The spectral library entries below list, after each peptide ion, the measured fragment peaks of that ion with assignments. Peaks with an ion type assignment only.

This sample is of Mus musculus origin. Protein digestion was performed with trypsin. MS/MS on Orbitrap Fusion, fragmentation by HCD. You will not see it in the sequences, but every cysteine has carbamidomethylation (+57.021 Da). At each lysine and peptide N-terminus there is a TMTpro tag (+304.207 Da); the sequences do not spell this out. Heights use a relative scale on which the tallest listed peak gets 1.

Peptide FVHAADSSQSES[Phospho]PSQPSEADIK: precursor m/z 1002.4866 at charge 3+
mz:110.071 ab:0.08 imm. H,
mz:167.082 ab:0.06 int(PS-H2O),
mz:185.092 ab:0.05 int(PS),
mz:295.140 ab:0.06 int(PSQ-H2O),
mz:305.214 ab:0.08 intact tag,
mz:313.150 ab:0.06 int(PSQ),
mz:344.709 ab:0.10 b_3^2,
mz:380.226 ab:0.04 b_4^2,
mz:385.172 ab:0.04 int(PSEA),
mz:451.320 ab:0.79 y_1,
mz:452.283 ab:0.13 b_1,
mz:473.259 ab:0.14 b_6^2,
mz:500.198 ab:0.09 int(PSEAD),
mz:516.774 ab:0.05 b_7^2,
mz:532.301 ab:0.17 y_7^2,
mz:551.288 ab:0.06 b_8-H2O^2,
mz:551.352 ab:0.18 b_2,
mz:560.292 ab:0.04 b_8^2,
mz:564.404 ab:0.35 y_2,
mz:587.325 ab:0.07 y_8-H2O^2,
mz:615.315 ab:0.11 b_9-H2O^2,
mz:624.320 ab:0.10 b_9^2,
mz:658.829 ab:0.07 b_10-H2O^2,
mz:660.416 ab:0.04 a_3,
mz:667.838 ab:0.09 b_10^2,
mz:679.431 ab:0.30 y_3,
mz:688.414 ab:0.21 b_3,
mz:723.351 ab:0.05 b_11-H2O^2,
mz:732.360 ab:0.05 b_11^2,
mz:750.468 ab:0.25 y_4,
mz:759.449 ab:0.14 b_4,
mz:766.875 ab:0.23 b_12-H3PO4^2,
mz:830.487 ab:0.09 b_5,
mz:858.917 ab:0.09 b_14-H3PO4^2,
mz:879.512 ab:0.13 y_5,
mz:898.896 ab:0.06 b_14-H2O^2,
mz:922.941 ab:0.10 b_15-H3PO4^2,
mz:945.509 ab:0.18 b_6,
mz:966.542 ab:0.11 y_6,
mz:1032.544 ab:0.05 b_7,
mz:1045.581 ab:0.06 y_7-H2O,
mz:1063.595 ab:1.00 y_7,
mz:1101.574 ab:0.05 b_8-H2O,
mz:1119.578 ab:0.05 b_8,
mz:1174.636 ab:0.05 y_8-NH3,
mz:1229.635 ab:0.05 b_9-H2O,
mz:1247.637 ab:0.11 b_9,
mz:1278.686 ab:0.04 y_9,
mz:1316.652 ab:0.04 b_10-H2O,
mz:1334.671 ab:0.07 b_10,
mz:1375.746 ab:0.06 y_10,
mz:1463.706 ab:0.04 b_11,
mz:1532.738 ab:0.10 b_12-H3PO4
P(correct): 99%

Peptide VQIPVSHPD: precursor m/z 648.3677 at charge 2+
mz:110.071 ab:1.00 imm. H,
mz:169.133 ab:0.04 int(PV-CO),
mz:197.103 ab:0.16 int(SH-CO),
mz:197.128 ab:0.04 int(PV),
mz:207.087 ab:0.03 int(SH-H2O),
mz:225.098 ab:0.13 int(SH),
mz:231.097 ab:0.59 y_2,
mz:235.119 ab:0.04 int(HP),
mz:266.150 ab:0.10 int(PVS-H2O),
mz:284.161 ab:0.09 int(PVS),
mz:305.214 ab:0.04 intact tag,
mz:350.145 ab:0.07 y_3-H2O,
mz:368.156 ab:0.07 y_3,
mz:376.285 ab:0.04 a_1,
mz:404.283 ab:0.19 b_1,
mz:421.220 ab:0.07 int(PVSH),
mz:437.180 ab:0.02 y_4-H2O,
mz:455.189 ab:0.05 y_4,
mz:504.346 ab:0.02 a_2,
mz:524.317 ab:0.06 b_7-H2O^2,
mz:532.342 ab:0.48 b_2,
mz:617.430 ab:0.12 a_3,
mz:639.365 ab:0.03 p-H2O^2,
mz:645.426 ab:0.95 b_3,
mz:651.309 ab:0.10 y_6,
mz:742.479 ab:0.04 b_4,
mz:813.551 ab:0.05 a_5,
mz:841.547 ab:0.21 b_5,
mz:900.585 ab:0.05 a_6,
mz:910.570 ab:0.15 b_6-H2O,
mz:928.578 ab:0.33 b_6
P(correct): 99%

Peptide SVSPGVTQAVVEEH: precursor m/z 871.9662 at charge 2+
mz:110.071 ab:0.24 imm. H,
mz:156.077 ab:1.00 y_1,
mz:200.103 ab:0.03 int(QA),
mz:212.103 ab:0.03 int(TQ-H2O),
mz:229.119 ab:0.04 int(VE),
mz:230.114 ab:0.14 int(TQ),
mz:254.150 ab:0.03 int(PGV),
mz:267.109 ab:0.27 y_2-H2O,
mz:285.120 ab:0.26 y_2,
mz:301.151 ab:0.10 int(TQA),
mz:305.215 ab:0.09 intact tag,
mz:355.198 ab:0.04 int(PGVT),
mz:392.247 ab:0.17 b_1,
mz:396.151 ab:0.14 y_3-H2O,
mz:400.220 ab:0.04 int(VTQA),
mz:414.162 ab:0.21 y_3,
mz:463.319 ab:0.03 a_2,
mz:483.258 ab:0.07 int(PGVTQ),
mz:491.310 ab:0.20 b_2,
mz:513.230 ab:0.19 y_4,
mz:554.293 ab:0.08 int(PGVTQA),
mz:560.338 ab:0.04 b_3-H2O,
mz:578.348 ab:0.55 b_3,
mz:612.299 ab:0.07 y_5,
mz:683.341 ab:0.04 y_6,
mz:732.423 ab:0.17 b_5,
mz:803.498 ab:0.08 a_6,
mz:831.492 ab:0.38 b_6,
mz:863.459 ab:0.03 p-NH3^2,
mz:863.964 ab:0.05 p-NH3^2 13C,
mz:912.444 ab:0.04 y_8,
mz:932.539 ab:0.14 b_7,
mz:1042.589 ab:0.03 b_8-H2O,
mz:1060.597 ab:0.14 b_8,
mz:1131.636 ab:0.18 b_9,
mz:1165.590 ab:0.06 y_11,
mz:1230.699 ab:0.14 b_10,
mz:1329.767 ab:0.07 b_11,
mz:1458.824 ab:0.05 b_12,
mz:1459.826 ab:0.08 b_12 13C
P(correct): 99%